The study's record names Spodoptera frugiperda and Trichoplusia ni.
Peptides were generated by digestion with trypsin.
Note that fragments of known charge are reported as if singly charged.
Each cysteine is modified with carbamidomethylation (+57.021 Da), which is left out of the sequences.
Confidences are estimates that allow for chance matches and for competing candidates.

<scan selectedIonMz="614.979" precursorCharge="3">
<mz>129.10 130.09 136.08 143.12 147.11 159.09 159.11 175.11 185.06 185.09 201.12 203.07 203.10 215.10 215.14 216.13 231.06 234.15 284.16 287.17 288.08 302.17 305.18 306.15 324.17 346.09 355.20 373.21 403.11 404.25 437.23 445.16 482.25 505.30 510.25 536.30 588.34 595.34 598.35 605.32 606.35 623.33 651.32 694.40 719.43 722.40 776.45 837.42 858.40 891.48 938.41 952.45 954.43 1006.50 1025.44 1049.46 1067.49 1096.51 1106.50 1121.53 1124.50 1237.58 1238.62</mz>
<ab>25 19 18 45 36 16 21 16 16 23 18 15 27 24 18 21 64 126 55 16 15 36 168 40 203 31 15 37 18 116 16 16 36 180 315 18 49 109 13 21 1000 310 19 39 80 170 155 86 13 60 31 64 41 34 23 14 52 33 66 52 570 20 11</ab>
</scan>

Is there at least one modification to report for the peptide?
Negative.

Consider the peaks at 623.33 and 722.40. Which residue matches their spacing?
The spacing comes out at 99.07. That corresponds to valine (V), residue mass 99.07.

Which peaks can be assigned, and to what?
y1 +K	147.11
y2 +S	234.15
y3 +A	305.18
y4 +V	404.25
y5 +T	505.30
y6 +T	606.35
y7 +I	719.43
y8 +G	776.45
y9 +D	891.48
y10 +D	1006.50
y11 +D	1121.53
b3 +SVH	324.17
b4 +W	510.25
b5 +I	623.33
b6 +V	722.40
b7 +D	837.42
b8 +D	952.45
b9 +D	1067.49
b10 +G	1124.50
b11 +I	1237.58
y1-H2O	129.10
y1-NH3	130.09
y2-H2O	216.13
y3-H2O	287.17
y6-H2O	588.34
b3-H2O	306.15
b5-H2O	605.32
b9-H2O	1049.46
b10-H2O	1106.50
a2	159.11
a4	482.25
a5	595.34
a6	694.40
internal-TT-CO	175.11
internal-TT-H2O	185.09
internal-TV	201.12
internal-DD-CO	203.07
internal-TT	203.10
internal-VD	215.10
internal-IT	215.14
internal-DD	231.06
internal-TTV-H2O	284.16
internal-DDG	288.08
internal-TTV	302.17
internal-DDD	346.09
internal-GITT	373.21
internal-DDDG	403.11
internal-HWI	437.23
internal-VDDD	445.16
internal-VHWI	536.30
imm(W)	159.09

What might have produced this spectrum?
SVHWIVDDDGITTVASK, 0.99

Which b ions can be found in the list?
b3, b4, b5, b6, b7, b8, b9, b10 and b11.

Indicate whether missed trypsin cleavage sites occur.
None present.